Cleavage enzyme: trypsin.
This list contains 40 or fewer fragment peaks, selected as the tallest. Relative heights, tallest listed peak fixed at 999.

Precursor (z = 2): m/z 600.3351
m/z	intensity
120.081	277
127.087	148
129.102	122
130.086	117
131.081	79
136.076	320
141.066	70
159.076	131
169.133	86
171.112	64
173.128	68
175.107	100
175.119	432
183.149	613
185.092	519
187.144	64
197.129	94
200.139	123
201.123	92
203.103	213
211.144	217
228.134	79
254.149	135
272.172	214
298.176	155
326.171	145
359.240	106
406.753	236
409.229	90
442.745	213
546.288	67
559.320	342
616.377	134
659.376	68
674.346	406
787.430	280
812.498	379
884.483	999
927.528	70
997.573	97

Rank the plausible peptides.
TTLPLDAELAR
How sure: almost certain, 99%
Could also be: none

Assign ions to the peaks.
175.107 → a2
175.119 → y1
183.149 → internal LP-CO
185.092 → b2-H2O
203.103 → b2
211.144 → internal LP
298.176 → b3-H2O
326.171 → internal PLD
359.240 → y3
442.745 → y8++
559.320 → y5
674.346 → y6
787.430 → y7
884.483 → y8
997.573 → y9